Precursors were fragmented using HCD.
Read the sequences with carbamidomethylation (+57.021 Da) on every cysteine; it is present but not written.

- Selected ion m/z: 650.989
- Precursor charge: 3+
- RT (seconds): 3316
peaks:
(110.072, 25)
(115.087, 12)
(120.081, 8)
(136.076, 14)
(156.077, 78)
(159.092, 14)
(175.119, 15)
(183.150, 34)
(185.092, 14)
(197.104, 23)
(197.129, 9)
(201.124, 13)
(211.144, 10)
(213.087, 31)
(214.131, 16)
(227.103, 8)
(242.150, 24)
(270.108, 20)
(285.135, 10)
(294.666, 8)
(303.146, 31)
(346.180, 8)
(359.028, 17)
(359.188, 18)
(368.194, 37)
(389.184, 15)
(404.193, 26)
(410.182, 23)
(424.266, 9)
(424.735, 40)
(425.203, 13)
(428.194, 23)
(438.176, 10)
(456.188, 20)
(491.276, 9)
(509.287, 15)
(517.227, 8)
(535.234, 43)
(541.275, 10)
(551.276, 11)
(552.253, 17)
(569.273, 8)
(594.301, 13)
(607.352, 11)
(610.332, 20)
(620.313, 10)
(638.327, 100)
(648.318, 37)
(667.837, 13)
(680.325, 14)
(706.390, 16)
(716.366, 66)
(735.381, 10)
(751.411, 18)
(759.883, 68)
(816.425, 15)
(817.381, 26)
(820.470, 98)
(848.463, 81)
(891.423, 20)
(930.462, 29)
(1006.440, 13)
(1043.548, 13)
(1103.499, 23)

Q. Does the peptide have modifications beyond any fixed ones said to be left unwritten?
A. No, nothing to report.

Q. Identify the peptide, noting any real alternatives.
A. GRPPTEPLPDGWIMTFH (99%)

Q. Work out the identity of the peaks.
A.
| m/z | ion |
|---|---|
| 638.327 | b6 |
| 820.470 | a8 |
| 848.463 | b8 |
| 156.077 | y1 |
| 535.234 | y4 |
| 424.735 | b8++ |
| 648.318 | y5 |
| 368.194 | b7++ |
| 183.150 | internal-PL-CO |
| 303.146 | y2 |
| 213.087 | internal-PD |
| 404.193 | y3 |
| 110.072 | imm. H |
| 1103.499 | y9 |
| 197.104 | b2-NH3 |
| 610.332 | a6 |
| 456.188 | internal-PDGW |
| 270.108 | internal-PDG |
| 891.423 | y7 |
| 359.188 | b7-H2O++ |
| 552.253 | y9++ |
| 214.131 | b2 |
| 509.287 | b5 |
| 159.092 | imm. W |
| 185.092 | internal-PD-CO |
| 1006.440 | y8 |
| 425.203 | internal-PPTE |
| 735.381 | b7 |
| 620.313 | b6-H2O |
| 285.135 | y2-H2O |
| 211.144 | internal-PL |
| 491.276 | b5-H2O |
| 346.180 | internal-IMT |
| 120.081 | imm. F |
| 517.227 | y4-H2O |
| 569.273 | internal-PDGWI |
| 227.103 | internal-EP |